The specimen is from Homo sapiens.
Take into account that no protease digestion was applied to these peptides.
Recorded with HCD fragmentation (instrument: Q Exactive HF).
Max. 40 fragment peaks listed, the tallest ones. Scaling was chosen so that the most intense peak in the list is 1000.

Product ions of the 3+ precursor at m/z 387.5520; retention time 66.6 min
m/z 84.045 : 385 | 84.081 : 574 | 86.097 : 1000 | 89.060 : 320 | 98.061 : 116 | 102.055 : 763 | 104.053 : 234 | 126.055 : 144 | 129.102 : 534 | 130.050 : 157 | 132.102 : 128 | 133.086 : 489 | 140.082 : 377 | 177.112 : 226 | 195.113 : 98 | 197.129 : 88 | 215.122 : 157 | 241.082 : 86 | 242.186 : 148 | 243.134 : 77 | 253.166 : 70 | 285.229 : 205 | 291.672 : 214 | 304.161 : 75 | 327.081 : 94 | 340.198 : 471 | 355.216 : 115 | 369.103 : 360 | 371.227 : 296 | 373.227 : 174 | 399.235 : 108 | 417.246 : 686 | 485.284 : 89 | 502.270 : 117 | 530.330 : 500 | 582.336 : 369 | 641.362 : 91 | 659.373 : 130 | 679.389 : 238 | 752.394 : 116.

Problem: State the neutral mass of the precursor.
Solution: 1159.634 Da; that is (m/z − 1.00728) times 3.

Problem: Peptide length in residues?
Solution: The peptide has 9 residues.

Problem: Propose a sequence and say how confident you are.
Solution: KLMEEIREL
P(correct): 99%

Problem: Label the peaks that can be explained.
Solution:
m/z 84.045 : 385 [E-H2O immonium] | 84.081 : 574 [K-NH3 immonium] | 86.097 : 1000 [L/I immonium] | 89.060 : 320 [none] | 98.061 : 116 [none] | 102.055 : 763 [E immonium] | 104.053 : 234 [M immonium] | 126.055 : 144 [none] | 129.102 : 534 [none] | 130.050 : 157 [none] | 132.102 : 128 [y1] | 133.086 : 489 [none] | 140.082 : 377 [none] | 177.112 : 226 [none] | 195.113 : 98 [none] | 197.129 : 88 [none] | 215.122 : 157 [none] | 241.082 : 86 [none] | 242.186 : 148 [b2] | 243.134 : 77 [y2-H2O] | 253.166 : 70 [none] | 285.229 : 205 [none] | 291.672 : 214 [none] | 304.161 : 75 [none] | 327.081 : 94 [none] | 340.198 : 471 [none] | 355.216 : 115 [b3-H2O] | 369.103 : 360 [none] | 371.227 : 296 [none] | 373.227 : 174 [b3] | 399.235 : 108 [y3-H2O] | 417.246 : 686 [y3] | 485.284 : 89 [none] | 502.270 : 117 [b4] | 530.330 : 500 [y4] | 582.336 : 369 [none] | 641.362 : 91 [y5-H2O] | 659.373 : 130 [y5] | 679.389 : 238 [none] | 752.394 : 116 [none].